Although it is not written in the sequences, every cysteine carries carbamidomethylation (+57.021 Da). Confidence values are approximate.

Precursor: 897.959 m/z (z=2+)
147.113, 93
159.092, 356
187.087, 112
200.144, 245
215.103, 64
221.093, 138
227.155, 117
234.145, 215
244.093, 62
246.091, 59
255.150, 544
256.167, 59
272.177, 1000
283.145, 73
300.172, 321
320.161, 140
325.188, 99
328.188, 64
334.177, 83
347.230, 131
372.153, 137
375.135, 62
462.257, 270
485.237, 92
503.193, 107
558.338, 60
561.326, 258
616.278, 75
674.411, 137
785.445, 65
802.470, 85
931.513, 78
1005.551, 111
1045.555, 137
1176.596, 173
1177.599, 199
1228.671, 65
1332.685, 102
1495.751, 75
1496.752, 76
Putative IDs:
1) WLYGVMNEQIVDLSK: 99%
Elemental formula: C82H127N19O24S | Calculated monoisotopic mass: 1793.9022 Da | Backbone bonds with an ion: 12 of 14 | Organism: Fusobacterium nucleatum | Observed mass: 1793.903 Da
Marked peaks: 147.113 y1; 159.092 W immonium; 215.103 VD internal; 221.093 YG internal; 234.145 y2; 244.093 NE internal; 246.091 MN internal; 272.177 a2; 300.172 b2; 320.161 YGV internal; 328.188 IVD internal; 334.177 LYG internal; 347.230 y3; 372.153 NEQ internal; 375.135 MNE internal; 462.257 y4; 485.237 NEQI internal; 503.193 MNEQ internal; 561.326 y5; 674.411 y6; 785.445 y7-NH3; 802.470 y7; 931.513 y8; 1045.555 y9; 1176.596 y10; 1177.599 y10 isotope; 1332.685 y12; 1495.751 y13; 1496.752 y13 isotope

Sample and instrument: Organism of origin: Fusobacterium nucleatum subsp. nucleatum ATCC 23726. Sample details: strain: ATCC 23726; material: cells; genome: NZ_CP028109.1. Proteolysis was carried out with trypsin. Mass spectrometer Orbitrap Fusion, fragmentation HCD.